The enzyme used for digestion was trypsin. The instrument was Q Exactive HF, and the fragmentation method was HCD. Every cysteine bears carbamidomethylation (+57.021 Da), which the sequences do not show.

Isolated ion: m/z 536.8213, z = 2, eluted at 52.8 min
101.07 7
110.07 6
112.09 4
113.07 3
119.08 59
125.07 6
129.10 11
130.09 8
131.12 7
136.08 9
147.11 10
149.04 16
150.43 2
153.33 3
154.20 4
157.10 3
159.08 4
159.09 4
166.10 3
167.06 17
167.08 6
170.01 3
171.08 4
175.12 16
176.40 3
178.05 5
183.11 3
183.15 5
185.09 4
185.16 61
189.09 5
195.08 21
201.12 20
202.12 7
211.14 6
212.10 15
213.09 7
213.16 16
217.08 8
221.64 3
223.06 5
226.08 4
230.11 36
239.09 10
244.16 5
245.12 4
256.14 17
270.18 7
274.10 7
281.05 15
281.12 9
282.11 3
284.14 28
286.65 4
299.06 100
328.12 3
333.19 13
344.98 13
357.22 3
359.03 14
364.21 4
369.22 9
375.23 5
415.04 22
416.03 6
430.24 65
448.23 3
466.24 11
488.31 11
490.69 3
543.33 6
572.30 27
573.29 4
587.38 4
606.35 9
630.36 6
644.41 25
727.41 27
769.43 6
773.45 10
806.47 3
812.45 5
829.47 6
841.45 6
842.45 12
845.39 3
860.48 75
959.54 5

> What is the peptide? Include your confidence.
1) LVSEGVLLSR (prob. 0.99)

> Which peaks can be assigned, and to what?
y8 at 860.48; a2 at 185.16; y6 at 644.41; y1 at 175.12; b2 at 213.16; y4 at 488.31; y7 at 773.45; int. SEG at 274.10; int. GVL at 270.18; y3 at 375.23; y9 at 959.54; imm. R-NH3 at 112.09; y2-NH3 at 245.12; y5 at 587.38; y3-H2O at 357.22

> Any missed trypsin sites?
No, none.

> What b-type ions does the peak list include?
b2.

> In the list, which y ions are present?
y1, y3, y4, y5, y6, y7, y8 and y9.

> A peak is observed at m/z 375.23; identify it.
m/z 375.23 is y3: the last 3 residues (LSR), charge 1+.